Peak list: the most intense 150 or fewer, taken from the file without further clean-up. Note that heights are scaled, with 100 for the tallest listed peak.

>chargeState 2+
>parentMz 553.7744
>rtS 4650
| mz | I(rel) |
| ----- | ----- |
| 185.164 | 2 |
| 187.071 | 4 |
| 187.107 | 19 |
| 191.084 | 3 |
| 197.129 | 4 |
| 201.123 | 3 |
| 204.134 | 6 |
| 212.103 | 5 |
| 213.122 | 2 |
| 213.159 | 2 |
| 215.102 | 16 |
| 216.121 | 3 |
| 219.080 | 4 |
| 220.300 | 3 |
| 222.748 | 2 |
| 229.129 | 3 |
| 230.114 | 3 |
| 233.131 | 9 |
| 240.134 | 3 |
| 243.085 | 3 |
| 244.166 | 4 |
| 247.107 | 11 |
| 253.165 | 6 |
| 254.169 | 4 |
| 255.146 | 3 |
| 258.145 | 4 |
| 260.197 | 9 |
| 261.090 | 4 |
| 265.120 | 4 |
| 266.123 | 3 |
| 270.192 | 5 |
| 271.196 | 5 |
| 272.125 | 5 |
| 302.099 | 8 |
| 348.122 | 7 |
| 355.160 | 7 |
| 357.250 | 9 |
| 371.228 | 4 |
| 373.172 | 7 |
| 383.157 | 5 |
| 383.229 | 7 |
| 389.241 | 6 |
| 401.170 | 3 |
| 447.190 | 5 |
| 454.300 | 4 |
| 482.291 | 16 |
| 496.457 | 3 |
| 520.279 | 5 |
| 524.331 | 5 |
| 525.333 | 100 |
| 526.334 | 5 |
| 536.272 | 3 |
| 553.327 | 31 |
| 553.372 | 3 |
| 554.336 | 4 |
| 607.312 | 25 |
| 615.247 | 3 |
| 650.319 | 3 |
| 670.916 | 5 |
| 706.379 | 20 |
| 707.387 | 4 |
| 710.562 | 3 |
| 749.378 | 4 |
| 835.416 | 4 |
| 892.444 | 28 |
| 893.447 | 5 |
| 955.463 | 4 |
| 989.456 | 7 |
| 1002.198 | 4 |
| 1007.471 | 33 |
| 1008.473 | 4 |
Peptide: VDGEVSMELK, high
PTMs: none | Elemental formula: C46H79N11O18S | Theoretical neutral mass: 1105.5325 Da | Mass error: +1.6 ppm | Bonds covered: 8 of 9 | Taxon: Chlorobaculum tepidum
Identified fragments: 1007.471: y9 | 892.444: y8 | 607.312: y5 | 706.379: y6 | 187.107: a2 | 215.102: b2 | 260.197: y2 | 302.099: int. DGE | 989.456: y9-H2O | 348.122: int. SME | 373.172: a4 | 389.241: y3 | 520.279: y4 | 893.447: y8 13C | 272.125: b3 | 447.190: int. EVSM | 383.157: b4-H2O | 707.387: y6 13C | 1008.473: y9 13C | 371.228: y3-H2O | 835.416: y7 | 401.170: b4

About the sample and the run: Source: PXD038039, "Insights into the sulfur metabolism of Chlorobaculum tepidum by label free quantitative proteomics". Taxon: Chlorobaculum tepidum TLS. Sample details: material: whole cell lysate; time: 40 hours post incubation. The proteins had been digested by trypsin. The peptide ions were fragmented by HCD.